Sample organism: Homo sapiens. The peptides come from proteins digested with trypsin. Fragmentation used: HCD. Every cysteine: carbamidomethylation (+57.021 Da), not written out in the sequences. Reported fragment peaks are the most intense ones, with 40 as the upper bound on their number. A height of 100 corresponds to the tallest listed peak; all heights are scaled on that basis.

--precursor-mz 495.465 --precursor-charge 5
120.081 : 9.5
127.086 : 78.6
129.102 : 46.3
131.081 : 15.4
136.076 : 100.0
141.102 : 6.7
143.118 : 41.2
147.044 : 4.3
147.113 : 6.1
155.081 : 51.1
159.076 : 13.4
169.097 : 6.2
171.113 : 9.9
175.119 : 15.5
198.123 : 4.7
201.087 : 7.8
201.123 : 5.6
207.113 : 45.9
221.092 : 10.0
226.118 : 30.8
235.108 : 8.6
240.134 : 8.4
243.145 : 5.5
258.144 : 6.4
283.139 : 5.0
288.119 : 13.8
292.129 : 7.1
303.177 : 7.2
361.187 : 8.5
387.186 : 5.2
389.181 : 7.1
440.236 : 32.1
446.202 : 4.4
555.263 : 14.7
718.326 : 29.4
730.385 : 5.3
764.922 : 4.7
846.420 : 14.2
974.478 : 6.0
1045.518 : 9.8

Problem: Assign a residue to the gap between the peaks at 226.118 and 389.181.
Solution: Delta = 163.063; match: tyrosine (Y) (residue mass 163.063).

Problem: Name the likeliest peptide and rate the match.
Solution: GPAYGLSAEVKNKLAQKYDHQR (almost certain, 99%)

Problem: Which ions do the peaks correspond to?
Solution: a2 at 127.09 | int(SA-28) at 131.08 | imm(Y) at 136.08 | int(PA-28) at 141.10 | int(GL-28) at 143.12 | b2 at 155.08 | int(SA) at 159.08 | int(PA) at 169.10 | int(GL) at 171.11 | y1 at 175.12 | a3 at 198.12 | int(AE) at 201.09 | int(LS) at 201.12 | int(AY-28) at 207.11 | int(YG) at 221.09 | b3 at 226.12 | int(AY) at 235.11 | int(GLS-18) at 240.13 | int(KN) at 243.15 | int(GLS) at 258.14 | int(SAE) at 288.12 | int(AYG) at 292.13 | y2 at 303.18 | a4 at 361.19 | int(SAEV) at 387.19 | b4 at 389.18 | y3 at 440.24 | b5 at 446.20 | y4 at 555.26 | y5 at 718.33 | y12^2 at 764.92 | y6 at 846.42 | y7 at 974.48 | y8 at 1045.52

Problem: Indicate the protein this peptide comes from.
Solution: Calponin-1 (CNN1, P51911), residues 9 to 30.